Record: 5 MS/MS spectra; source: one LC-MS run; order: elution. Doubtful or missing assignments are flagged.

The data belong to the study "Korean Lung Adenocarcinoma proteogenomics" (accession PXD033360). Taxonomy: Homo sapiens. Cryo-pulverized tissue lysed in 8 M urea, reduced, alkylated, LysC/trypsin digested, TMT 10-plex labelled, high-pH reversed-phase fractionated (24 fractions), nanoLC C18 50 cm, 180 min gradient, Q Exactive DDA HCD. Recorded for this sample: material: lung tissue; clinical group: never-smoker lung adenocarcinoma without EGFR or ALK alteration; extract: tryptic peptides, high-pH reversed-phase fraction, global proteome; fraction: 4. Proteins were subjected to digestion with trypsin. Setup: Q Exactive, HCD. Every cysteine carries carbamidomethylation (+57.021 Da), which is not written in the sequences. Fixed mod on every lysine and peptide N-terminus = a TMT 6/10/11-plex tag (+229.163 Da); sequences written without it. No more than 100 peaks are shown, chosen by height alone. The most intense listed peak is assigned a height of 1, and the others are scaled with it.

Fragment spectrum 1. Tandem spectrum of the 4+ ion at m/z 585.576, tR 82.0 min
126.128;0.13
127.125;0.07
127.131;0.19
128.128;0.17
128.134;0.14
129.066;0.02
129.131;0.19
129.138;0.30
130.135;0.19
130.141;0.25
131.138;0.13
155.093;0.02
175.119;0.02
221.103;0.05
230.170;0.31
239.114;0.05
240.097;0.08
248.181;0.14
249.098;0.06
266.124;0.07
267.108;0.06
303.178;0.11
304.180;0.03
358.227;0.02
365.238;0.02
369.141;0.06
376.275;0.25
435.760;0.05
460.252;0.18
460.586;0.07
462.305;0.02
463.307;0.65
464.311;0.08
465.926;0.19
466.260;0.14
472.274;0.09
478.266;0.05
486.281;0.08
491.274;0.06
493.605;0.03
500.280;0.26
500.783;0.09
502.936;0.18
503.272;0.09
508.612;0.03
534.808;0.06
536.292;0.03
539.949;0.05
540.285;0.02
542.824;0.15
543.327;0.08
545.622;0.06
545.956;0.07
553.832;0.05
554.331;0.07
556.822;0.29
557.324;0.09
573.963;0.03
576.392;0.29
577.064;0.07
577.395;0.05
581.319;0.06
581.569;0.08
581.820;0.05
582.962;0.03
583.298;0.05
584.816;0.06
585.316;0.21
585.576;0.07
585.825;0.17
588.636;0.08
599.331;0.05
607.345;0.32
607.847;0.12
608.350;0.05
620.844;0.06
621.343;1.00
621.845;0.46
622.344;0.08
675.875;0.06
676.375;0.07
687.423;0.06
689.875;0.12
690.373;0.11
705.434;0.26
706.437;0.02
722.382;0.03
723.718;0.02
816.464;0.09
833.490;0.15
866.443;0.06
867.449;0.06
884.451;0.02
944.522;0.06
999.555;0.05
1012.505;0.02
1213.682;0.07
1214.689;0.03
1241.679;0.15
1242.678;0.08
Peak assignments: none made
First choice: unidentified

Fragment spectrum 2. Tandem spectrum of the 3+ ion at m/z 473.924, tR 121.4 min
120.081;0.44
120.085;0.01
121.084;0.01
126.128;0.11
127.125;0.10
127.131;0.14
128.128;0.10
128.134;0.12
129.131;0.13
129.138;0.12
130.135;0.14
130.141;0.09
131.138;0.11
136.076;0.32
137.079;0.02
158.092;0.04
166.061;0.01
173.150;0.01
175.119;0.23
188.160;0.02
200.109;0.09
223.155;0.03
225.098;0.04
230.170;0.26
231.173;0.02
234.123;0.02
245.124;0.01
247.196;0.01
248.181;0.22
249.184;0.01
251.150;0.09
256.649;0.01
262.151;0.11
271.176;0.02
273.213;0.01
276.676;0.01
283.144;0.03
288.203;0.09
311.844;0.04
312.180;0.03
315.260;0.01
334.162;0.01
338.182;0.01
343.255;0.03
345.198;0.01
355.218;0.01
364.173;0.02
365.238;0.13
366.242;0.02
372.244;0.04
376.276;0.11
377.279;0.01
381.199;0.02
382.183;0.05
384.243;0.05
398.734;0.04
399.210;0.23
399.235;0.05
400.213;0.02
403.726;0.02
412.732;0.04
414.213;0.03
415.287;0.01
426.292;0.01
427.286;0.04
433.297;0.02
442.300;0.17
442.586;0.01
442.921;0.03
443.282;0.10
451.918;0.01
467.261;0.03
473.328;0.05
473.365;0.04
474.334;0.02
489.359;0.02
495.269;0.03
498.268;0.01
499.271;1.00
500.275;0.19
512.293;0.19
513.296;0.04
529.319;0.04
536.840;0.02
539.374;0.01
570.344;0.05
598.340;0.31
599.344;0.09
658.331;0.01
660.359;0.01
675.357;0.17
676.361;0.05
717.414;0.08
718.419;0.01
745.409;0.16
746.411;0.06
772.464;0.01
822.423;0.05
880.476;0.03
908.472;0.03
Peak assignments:
120.08 → Imm-F
121.08 → Imm-F isotope
126.13 → reporter
127.13 → reporter
127.13 → reporter
128.13 → reporter
128.13 → reporter
129.13 → reporter
129.14 → reporter
130.14 → reporter
130.14 → reporter
131.14 → reporter
136.08 → Imm-Y
137.08 → Imm-Y isotope
158.09 → y1-NH3
175.12 → y1
200.11 → y3(2+)
223.16 → internal LH-CO
225.10 → internal HS
230.17 → tag ion
231.17 → tag ion isotope
245.12 → y2-NH3
251.15 → internal LH
256.65 → y4(2+)
262.15 → y2
338.18 → y5(2+)
381.20 → y3-H2O
382.18 → y3-NH3
384.24 → b2
399.21 → y3
400.21 → y3 isotope
414.21 → internal YLH
495.27 → y4-NH3
499.27 → b3
500.28 → b3 isotope
512.29 → y4
513.30 → y4 isotope
570.34 → a4
598.34 → b4
599.34 → b4 isotope
658.33 → y5-NH3
675.36 → y5
676.36 → y5 isotope
717.41 → a5
718.42 → a5 isotope
745.41 → b5
746.41 → b5 isotope
822.42 → y6
880.48 → a6
908.47 → b6
First choice: PGDVFYLHSR
ID confidence: very strong
Competing matches: none
Monoisotopic mass: 1418.7509 Da; Matched intensity: 77%; Cleavages seen: 8 of 9; Source protein: ATP synthase F(1) complex subunit alpha, mitochondrial (ATP5F1A, P25705); Protein's organism: Homo sapiens

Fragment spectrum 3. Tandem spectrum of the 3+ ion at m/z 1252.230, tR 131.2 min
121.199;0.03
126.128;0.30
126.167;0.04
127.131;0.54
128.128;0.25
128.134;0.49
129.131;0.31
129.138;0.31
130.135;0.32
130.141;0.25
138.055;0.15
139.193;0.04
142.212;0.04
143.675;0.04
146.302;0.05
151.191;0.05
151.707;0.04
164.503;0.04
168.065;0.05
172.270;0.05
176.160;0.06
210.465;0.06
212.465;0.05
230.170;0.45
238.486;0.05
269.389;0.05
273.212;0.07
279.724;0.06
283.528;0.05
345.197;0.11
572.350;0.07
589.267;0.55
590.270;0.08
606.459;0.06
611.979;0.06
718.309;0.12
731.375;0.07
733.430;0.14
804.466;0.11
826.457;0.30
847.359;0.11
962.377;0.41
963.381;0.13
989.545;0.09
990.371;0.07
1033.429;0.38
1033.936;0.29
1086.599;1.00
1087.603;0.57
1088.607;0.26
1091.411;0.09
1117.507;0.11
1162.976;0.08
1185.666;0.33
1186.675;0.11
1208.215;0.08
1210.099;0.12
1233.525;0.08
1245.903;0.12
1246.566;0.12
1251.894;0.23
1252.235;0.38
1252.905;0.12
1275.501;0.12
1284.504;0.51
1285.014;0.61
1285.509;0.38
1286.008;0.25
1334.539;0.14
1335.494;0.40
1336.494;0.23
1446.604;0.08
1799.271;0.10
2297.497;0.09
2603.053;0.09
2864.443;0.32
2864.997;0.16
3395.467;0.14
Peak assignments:
126.13 → reporter
127.13 → reporter
128.13 → reporter
128.13 → reporter
129.13 → reporter
129.14 → reporter
130.14 → reporter
130.14 → reporter
230.17 → tag ion
345.20 → b1
589.27 → b3
590.27 → b3 isotope
718.31 → b4
731.38 → internal EEDK
733.43 → y4
804.47 → y5
826.46 → internal PGQAKD
847.36 → b5
962.38 → b6
963.38 → b6 isotope
989.55 → y7
1033.43 → b13(2+)
1033.94 → b13(2+) isotope
1086.60 → y8
1087.60 → y8 isotope
1088.61 → y8 2nd isotope
1185.67 → y9
1186.68 → y9 isotope
1275.50 → b17-H2O(2+)
1284.50 → b17(2+)
1285.01 → b17(2+) isotope
1285.51 → b17(2+) 2nd isotope
1286.01 → b17(2+) 3rd isotope
1335.49 → b9
1336.49 → b9 isotope
First choice: DEDEEDEEDKEEDEEEDVPGQAKDEL with an M+2 precursor
ID confidence: very strong
Competing matches: none
Monoisotopic mass: 3751.6688 Da; Matched intensity: 73%; Cleavages seen: 12 of 25; Source protein: Calreticulin (CALR, P27797); Protein's organism: Homo sapiens

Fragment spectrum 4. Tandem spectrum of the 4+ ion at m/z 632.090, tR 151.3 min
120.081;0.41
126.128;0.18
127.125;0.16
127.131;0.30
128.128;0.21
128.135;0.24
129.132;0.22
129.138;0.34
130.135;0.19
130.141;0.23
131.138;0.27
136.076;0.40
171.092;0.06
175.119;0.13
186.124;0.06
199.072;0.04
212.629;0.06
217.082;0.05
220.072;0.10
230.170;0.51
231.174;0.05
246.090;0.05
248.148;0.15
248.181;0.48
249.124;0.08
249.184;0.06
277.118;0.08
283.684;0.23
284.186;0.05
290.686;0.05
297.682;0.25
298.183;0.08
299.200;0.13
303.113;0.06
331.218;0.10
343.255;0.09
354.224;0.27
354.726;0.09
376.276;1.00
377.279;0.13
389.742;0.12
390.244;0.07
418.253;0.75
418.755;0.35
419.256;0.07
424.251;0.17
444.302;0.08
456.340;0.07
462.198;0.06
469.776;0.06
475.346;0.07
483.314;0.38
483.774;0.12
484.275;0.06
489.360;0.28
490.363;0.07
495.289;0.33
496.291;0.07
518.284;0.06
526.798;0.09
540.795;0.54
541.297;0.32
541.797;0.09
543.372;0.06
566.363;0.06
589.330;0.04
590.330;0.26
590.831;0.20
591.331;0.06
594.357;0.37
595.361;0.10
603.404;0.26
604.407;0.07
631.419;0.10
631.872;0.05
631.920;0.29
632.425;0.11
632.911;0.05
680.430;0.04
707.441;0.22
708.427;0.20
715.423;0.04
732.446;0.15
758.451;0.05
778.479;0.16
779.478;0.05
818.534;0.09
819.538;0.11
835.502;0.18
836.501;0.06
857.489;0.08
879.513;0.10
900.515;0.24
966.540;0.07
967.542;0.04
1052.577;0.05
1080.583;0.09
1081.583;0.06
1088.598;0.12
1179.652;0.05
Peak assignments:
120.08 → Imm-F
126.13 → reporter
127.13 → reporter
127.13 → reporter
128.13 → reporter
128.14 → reporter
129.13 → reporter
129.14 → reporter
130.14 → reporter
130.14 → reporter
131.14 → reporter
136.08 → Imm-Y
199.07 → internal SE-H2O
212.63 → b2(2+)
217.08 → internal SE
230.17 → tag ion
231.17 → tag ion isotope
246.09 → internal MN
248.15 → b3(2+)
249.12 → internal EF-CO
277.12 → internal EF
297.68 → b4(2+)
298.18 → b4(2+) isotope
303.11 → internal GMN
354.22 → b5(2+)
354.73 → b5(2+) isotope
376.28 → y1
377.28 → y1 isotope
389.74 → b6(2+)
390.24 → b6(2+) isotope
418.25 → b7(2+)
418.76 → b7(2+) isotope
419.26 → b7(2+) 2nd isotope
424.25 → b2
483.77 → b8(2+)
484.28 → b8(2+) isotope
489.36 → y2
490.36 → y2 isotope
495.29 → b3
496.29 → b3 isotope
540.80 → b9(2+)
541.30 → b9(2+) isotope
541.80 → b9(2+) 2nd isotope
566.36 → a4
590.33 → b10(2+)
590.83 → b10(2+) isotope
591.33 → b10(2+) 2nd isotope
594.36 → b4
595.36 → b4 isotope
603.40 → y3
604.41 → y3 isotope
707.44 → b5
715.42 → y4-NH3
732.45 → y4
778.48 → b6
779.48 → b6 isotope
835.50 → b7
836.50 → b7 isotope
879.51 → y5
966.54 → b8
967.54 → b8 isotope
1080.58 → b9
1081.58 → b9 isotope
1179.65 → b10
First choice: GHAVLAGMNVYSSEFENIK with an M+1 precursor
ID confidence: very strong
Competing matches: none
Monoisotopic mass: 2523.3197 Da; Matched intensity: 75%; Cleavages seen: 14 of 18; Source protein: Protein disulfide-isomerase A5 (PDIA5, Q14554); Protein's organism: Homo sapiens

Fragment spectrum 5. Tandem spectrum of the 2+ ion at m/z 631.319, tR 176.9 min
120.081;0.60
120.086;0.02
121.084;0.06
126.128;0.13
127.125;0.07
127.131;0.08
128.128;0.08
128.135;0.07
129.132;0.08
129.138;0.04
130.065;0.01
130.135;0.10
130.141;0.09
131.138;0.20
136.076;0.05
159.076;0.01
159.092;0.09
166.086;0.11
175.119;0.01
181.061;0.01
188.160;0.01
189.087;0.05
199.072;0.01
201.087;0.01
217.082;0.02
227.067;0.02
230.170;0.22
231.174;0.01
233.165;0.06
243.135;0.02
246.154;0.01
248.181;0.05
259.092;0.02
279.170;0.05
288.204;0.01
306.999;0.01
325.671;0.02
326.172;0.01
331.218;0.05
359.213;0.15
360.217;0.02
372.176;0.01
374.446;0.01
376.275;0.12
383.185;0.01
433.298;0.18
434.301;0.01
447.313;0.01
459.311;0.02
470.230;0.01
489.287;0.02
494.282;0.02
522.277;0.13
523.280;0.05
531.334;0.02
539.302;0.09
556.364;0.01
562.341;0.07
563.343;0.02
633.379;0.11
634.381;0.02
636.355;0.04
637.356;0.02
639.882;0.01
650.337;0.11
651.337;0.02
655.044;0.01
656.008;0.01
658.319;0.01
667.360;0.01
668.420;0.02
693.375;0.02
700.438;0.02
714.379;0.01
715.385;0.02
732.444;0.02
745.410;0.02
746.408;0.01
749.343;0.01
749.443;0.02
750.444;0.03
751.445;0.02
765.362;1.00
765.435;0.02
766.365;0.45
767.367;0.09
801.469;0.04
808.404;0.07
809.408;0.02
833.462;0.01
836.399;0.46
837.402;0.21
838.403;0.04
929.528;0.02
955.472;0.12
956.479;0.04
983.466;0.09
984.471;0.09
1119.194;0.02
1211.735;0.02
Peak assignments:
120.08 → Imm-F
121.08 → Imm-F isotope
126.13 → reporter
127.13 → reporter
127.13 → reporter
128.13 → reporter
128.14 → reporter
129.13 → reporter
129.14 → reporter
130.14 → reporter
130.14 → reporter
131.14 → reporter
136.08 → Imm-Y
166.09 → y1
230.17 → tag ion
231.17 → tag ion isotope
279.17 → y2
331.22 → a1
359.21 → b1
360.22 → b1 isotope
494.28 → a2
522.28 → b2
523.28 → b2 isotope
650.34 → b3
651.34 → b3 isotope
765.36 → b4
766.37 → b4 isotope
767.37 → b4 2nd isotope
808.40 → a5
809.41 → a5 isotope
836.40 → b5
837.40 → b5 isotope
838.40 → b5 2nd isotope
955.47 → a6
956.48 → a6 isotope
983.47 → b6
984.47 → b6 isotope
First choice: EYQDAFLF
ID confidence: very strong
Competing matches: none
Monoisotopic mass: 1260.6229 Da; Matched intensity: 75%; Cleavages seen: 7 of 7; Source protein: RuvB-like 2 (RUVBL2, Q9Y230); Protein's organism: Homo sapiens